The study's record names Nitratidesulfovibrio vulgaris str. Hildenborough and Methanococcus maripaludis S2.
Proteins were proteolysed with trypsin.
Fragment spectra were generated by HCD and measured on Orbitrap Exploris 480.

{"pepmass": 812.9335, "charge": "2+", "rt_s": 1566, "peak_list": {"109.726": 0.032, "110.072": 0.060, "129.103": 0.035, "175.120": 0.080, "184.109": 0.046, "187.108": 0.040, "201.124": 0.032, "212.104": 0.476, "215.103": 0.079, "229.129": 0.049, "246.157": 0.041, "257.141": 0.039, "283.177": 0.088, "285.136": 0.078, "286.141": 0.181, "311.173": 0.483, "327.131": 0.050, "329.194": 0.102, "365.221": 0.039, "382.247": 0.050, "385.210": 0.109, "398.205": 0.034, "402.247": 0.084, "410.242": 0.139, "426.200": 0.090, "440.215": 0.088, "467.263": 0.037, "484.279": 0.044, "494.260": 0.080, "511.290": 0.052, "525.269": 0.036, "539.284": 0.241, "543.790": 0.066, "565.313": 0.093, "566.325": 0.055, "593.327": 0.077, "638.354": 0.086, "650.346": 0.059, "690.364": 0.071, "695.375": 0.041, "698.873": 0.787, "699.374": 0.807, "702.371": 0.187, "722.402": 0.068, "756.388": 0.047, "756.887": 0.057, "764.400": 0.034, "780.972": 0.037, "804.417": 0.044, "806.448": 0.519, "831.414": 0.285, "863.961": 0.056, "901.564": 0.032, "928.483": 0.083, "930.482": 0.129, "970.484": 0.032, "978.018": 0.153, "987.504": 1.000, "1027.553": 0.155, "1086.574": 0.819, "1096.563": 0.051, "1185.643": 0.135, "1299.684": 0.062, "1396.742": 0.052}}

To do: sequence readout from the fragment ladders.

The precursor's neutral mass is 1623.852 Da, given m/z 812.9335 and charge 2+.

y series from the C-terminal end, starting value H2O + H+ (19.018):
y1 175.120: +156.102 = R
y2 246.157: +71.037 = A
y? 402.247: +156.090 = possibly R, or G + V (order not shown)
y? 565.313: +163.066 = Y
y? 702.371: +137.058 = H
y? 831.414: +129.043 = E
y? 930.482: +99.068 = V
y? 987.504: +57.022 = G
y? 1086.574: +99.070 = V
y? 1185.643: +99.069 = V
y? 1299.684: +114.041 = N
y? 1396.742: +97.058 = P
Delta mass, final y ion to intact peptide (MH+): 228.12 = possibly D + L/I, or E + V (order not shown)

b ladder, starting at 1.007 for a proton, read from the N-terminus:
b? 440.215: +439.208 = residues left unassigned
b? 539.284: +99.069 = V
b? 638.354: +99.070 = V
b? 695.375: +57.021 = G

That gives <gap 228.12>PNVVGVEHY<gap 156.090>AR; these steps do not settle the rest.

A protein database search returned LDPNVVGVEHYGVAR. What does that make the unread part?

228.12 Da is LD, whose residues add up to 228.111.
156.090 Da is GV, whose residues add up to 156.090.
The whole peptide comes to 1623.837 Da, against 1623.852 measured.

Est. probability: 99%
Assigned peaks: H immonium 110.072; y1 175.120; int(PN-CO) 184.109; a2 201.124; int(PN) 212.104; y2-NH3 229.129; y2 246.157; int(GVE) 286.141; int(PNV) 311.173; int(DPN) 327.131; int(VGVE) 385.210; y4 402.247; int(PNVV) 410.242; int(DPNV) 426.200; b4 440.215; int(PNVVG) 467.263; y9++ 494.260; a5 511.290; b5 539.284; y10++ 543.790; y5 565.313; y11++ 593.327; b6 638.354; y12++ 650.346; b7 695.375; y13++ 698.873; y13++ M+1 699.374; y6 702.371; y14++ 756.388; y14++ M+1 756.887; precursor-NH3++ 804.417; y7 831.414; y8 930.482; y9-NH3 970.484; y9 987.504; y10 1086.574; y11 1185.643; y12 1299.684; y13 1396.742